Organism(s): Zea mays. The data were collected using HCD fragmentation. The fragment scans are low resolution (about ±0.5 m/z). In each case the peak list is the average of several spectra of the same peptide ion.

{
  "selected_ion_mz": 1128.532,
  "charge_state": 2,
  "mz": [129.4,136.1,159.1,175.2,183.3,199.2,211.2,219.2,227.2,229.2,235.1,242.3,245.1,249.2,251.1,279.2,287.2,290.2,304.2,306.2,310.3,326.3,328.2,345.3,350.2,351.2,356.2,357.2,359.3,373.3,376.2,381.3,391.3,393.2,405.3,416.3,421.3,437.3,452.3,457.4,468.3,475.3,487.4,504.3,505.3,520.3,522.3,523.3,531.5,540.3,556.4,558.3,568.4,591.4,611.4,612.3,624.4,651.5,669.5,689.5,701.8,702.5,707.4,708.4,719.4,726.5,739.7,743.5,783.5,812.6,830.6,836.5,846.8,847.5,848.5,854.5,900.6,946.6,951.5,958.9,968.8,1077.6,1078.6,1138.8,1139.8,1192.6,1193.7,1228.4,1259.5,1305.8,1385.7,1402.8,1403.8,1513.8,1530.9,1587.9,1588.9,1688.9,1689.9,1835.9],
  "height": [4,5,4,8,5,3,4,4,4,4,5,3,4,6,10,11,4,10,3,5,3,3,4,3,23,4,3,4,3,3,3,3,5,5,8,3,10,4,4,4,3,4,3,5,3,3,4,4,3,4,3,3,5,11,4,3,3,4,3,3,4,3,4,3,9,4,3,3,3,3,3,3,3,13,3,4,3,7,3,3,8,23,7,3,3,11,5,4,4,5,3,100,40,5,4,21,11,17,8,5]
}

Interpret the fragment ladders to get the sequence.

Precursor neutral mass is 2255.049 Da (m/z 1128.532, charge state 2+).

From a start of water plus a proton (19.018), the y ions read from the C-terminal end:
y1 175.2: +156.2 = R
y2 304.2: +129.0 = E
y3 405.3: +101.1 = T
y4 591.4: +186.1 = W
y5 719.4: +128.0 = K/Q
y6 847.5: +128.1 = K/Q
y7 946.6: +99.1 = V
y8 1077.6: +131.0 = M
y9 1192.6: +115.0 = D
y10 1305.8: +113.2 = L/I
y11 1402.8: +97.0 = P
y12 1530.9: +128.1 = K/Q
y13 1587.9: +57.0 = G
y14 1688.9: +101.0 = T
y15 1835.9: +147.0 = F
Intact peptide (MH+) less the final y ion: 420.2 = a gap (residues unknown)

From a start of one proton (1.007), the b ions read from the N-terminal end:
b2 279.2: +278.2 = tentatively D + Y, or F + M, or M + M(+15.99), order unknown
b3 350.2: +71.0 = A
b4 421.3: +71.1 = A
b5 568.4: +147.1 = F
b6 669.5: +101.1 = T
b7 726.5: +57.0 = G
b8 854.5: +128.0 = K/Q
b9 951.5: +97.0 = P

What the steps support is [278.2]AAFTG(K/Q)PLDMV(K/Q)(K/Q)WTER; they leave the rest open. L is written for L/I.

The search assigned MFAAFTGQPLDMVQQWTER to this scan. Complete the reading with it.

MF accounts for the 278.2 gap (calc. 278.109).
Peptide mass: 2255.050 Da (calculated).

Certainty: confident, 99%
Assignments: 175.2 y1, 251.1 a2, 279.2 b2, 287.2 y2-NH3, 304.2 y2, 350.2 b3, 351.2 b3 isotope, 393.2 a4, 405.3 y3, 421.3 b4, 540.3 a5, 568.4 b5, 591.4 y4, 651.5 b6-H2O, 669.5 b6, 719.4 y5, 726.5 b7, 830.6 y6-NH3, 836.5 b8-H2O, 847.5 y6, 848.5 y6 isotope, 854.5 b8, 946.6 y7, 951.5 b9, 1077.6 y8, 1078.6 y8 isotope, 1192.6 y9, 1193.7 y9 isotope, 1305.8 y10, 1385.7 y11-NH3, 1402.8 y11, 1403.8 y11 isotope, 1513.8 y12-NH3, 1530.9 y12, 1587.9 y13, 1588.9 y13 isotope, 1688.9 y14, 1689.9 y14 isotope, 1835.9 y15